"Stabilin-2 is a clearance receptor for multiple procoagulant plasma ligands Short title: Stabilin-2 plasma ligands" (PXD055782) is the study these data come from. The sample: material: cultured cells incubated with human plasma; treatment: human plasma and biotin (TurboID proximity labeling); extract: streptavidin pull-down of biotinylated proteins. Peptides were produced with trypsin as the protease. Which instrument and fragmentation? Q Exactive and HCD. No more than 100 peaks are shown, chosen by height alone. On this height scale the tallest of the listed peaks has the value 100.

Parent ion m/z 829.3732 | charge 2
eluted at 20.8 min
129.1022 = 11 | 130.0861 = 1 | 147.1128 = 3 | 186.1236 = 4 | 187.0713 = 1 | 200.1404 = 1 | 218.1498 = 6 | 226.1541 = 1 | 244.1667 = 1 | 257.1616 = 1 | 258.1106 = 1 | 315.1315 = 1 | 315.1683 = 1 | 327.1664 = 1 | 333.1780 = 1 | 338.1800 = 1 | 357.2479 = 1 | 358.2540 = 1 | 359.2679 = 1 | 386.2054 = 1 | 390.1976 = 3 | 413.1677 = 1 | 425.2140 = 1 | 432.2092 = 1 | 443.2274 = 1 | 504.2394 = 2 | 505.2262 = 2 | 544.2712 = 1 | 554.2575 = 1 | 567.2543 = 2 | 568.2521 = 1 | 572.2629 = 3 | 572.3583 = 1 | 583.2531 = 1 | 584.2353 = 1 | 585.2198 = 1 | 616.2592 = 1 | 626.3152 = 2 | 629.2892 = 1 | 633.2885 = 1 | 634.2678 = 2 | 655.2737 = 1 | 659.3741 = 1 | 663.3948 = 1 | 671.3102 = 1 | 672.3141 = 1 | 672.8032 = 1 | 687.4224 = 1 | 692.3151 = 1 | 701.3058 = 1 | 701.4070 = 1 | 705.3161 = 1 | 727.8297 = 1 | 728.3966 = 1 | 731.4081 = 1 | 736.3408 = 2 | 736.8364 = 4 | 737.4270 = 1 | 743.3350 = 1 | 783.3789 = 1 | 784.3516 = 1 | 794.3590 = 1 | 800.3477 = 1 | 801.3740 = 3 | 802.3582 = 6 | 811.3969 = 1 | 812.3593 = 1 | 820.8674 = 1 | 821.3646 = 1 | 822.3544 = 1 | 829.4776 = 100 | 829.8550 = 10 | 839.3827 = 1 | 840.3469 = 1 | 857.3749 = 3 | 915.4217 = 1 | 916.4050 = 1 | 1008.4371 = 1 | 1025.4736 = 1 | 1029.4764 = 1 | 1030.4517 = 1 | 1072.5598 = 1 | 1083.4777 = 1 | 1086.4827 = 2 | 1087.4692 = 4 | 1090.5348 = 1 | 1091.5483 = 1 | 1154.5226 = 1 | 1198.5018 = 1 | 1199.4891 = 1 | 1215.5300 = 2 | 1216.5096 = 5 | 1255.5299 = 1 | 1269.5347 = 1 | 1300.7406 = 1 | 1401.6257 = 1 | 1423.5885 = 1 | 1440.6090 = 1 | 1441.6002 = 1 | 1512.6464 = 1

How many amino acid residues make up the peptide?
17 residues in total.

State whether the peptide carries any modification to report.
Negative.

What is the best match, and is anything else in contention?
ADAGKEGNNPAENGDAK
P(correct): 99%

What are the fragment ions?
y1-H2O+ (129.1022) | y2+ (218.1498) | y8+ (801.3740) | y4+ (390.1976) | y1+ (147.1128) | b9+ (857.3749) | b6+ (572.2629) | y11+ (1086.4827) | y12+ (1215.5300) | y15++ (736.3408) | y5+ (504.2394) | b9-NH3+ (840.3469) | b6-H2O+ (554.2575) | y12-NH3+ (1198.5018) | b5+ (443.2274) | y1-NH3+ (130.0861) | y8-NH3+ (784.3516) | int(AGK) (257.1616) | int(AGKE) (386.2054) | parent-NH3++ (820.8674) | y9+ (915.4217) | parent-NH3++ isotope (821.3646) | y6+ (633.2885) | b2+ (187.0713) | b4+ (315.1315) | y3+ (333.1780) | b8+ (743.3350) | y2-H2O+ (200.1404) | b3+ (258.1106) | y15-NH3++ (727.8297) | b12+ (1154.5226) | b11+ (1025.4736) | y6-NH3+ (616.2592) | b9-H2O+ (839.3827) | b7+ (629.2892) | int(PAENGD) (584.2353) | b11-NH3+ (1008.4371) | b15-NH3+ (1423.5885) | b15+ (1440.6090) | y3-H2O+ (315.1683) | y8-H2O+ (783.3789) | b5-H2O+ (425.2140) | y10+ (1029.4764) | a6+ (544.2712) | y14-NH3++ (692.3151)

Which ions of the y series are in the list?
y1, y2, y3, y4, y5, y6, y8, y9, y10, y11, y12 and y15.

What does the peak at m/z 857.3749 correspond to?
m/z 857.3749 is identified as b9+, representing the first 9 residues (ADAGKEGNN), charge 1+.

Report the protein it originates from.
Non-histone chromosomal protein HMG-17 (HMGN2, P05204), residues 60 to 76.

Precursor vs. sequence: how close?
Computed m/z 829.3743, giving -1.3 ppm error.